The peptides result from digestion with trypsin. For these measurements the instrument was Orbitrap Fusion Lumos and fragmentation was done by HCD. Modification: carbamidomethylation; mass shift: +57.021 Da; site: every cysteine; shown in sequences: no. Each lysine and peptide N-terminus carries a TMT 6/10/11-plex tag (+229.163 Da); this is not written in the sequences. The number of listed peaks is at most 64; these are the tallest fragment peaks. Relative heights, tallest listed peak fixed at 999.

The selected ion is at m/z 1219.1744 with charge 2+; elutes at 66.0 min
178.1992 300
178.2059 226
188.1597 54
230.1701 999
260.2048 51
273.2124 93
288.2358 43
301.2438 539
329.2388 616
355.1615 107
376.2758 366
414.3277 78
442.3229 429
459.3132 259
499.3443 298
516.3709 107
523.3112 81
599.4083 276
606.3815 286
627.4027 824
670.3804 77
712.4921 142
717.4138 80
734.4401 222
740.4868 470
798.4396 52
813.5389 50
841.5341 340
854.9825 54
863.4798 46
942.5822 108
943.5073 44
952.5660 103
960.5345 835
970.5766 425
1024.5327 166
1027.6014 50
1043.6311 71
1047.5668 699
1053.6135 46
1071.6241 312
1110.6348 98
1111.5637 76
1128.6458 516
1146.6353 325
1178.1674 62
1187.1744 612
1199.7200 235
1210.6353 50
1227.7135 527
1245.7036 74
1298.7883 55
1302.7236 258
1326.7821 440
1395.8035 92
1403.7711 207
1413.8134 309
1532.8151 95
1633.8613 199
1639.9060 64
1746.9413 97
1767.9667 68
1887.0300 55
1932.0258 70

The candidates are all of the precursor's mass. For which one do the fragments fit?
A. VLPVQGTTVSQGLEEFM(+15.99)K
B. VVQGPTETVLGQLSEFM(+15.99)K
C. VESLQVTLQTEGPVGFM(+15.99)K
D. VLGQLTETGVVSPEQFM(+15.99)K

D fits best.

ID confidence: high, 99%
Fragment assignments: 376.2758 [y1] | 523.3112 [y2] | 670.3804 [y3] | 798.4396 [y4] | 1024.5327 [y6] | 1111.5637 [y7] | 1210.6353 [y8] | 329.2388 [b1] | 442.3229 [b2] | 499.3443 [b3] | 627.4027 [b4] | 740.4868 [b5] | 841.5341 [b6] | 970.5766 [b7] | 1071.6241 [b8] | 1128.6458 [b9] | 1227.7135 [b10] | 1326.7821 [b11] | 1413.8134 [b12] | 1639.9060 [b14] | 1767.9667 [b15] | 459.3132 [y2-CH4SO] | 606.3815 [y3-CH4SO] | 734.4401 [y4-CH4SO] | 863.4798 [y5-CH4SO] | 960.5345 [y6-CH4SO] | 1047.5668 [y7-CH4SO] | 1146.6353 [y8-CH4SO] | 1245.7036 [y9-CH4SO] | 1302.7236 [y10-CH4SO] | 1403.7711 [y11-CH4SO] | 1532.8151 [y12-CH4SO] | 1633.8613 [y13-CH4SO] | 1746.9413 [y14-CH4SO] | 1932.0258 [y16-CH4SO] | 952.5660 [b7-H2O] | 1053.6135 [b8-H2O] | 1110.6348 [b9-H2O] | 1395.8035 [b12-H2O] | 301.2438 [a1] | 414.3277 [a2] | 599.4083 [a4] | 712.4921 [a5] | 813.5389 [a6] | 942.5822 [a7] | 1043.6311 [a8] | 1199.7200 [a10] | 1298.7883 [a11] | 1187.1744 [parent-CH4SO^2] | 355.1615 [internal-PEQ] | 230.1701 [cleaved tag]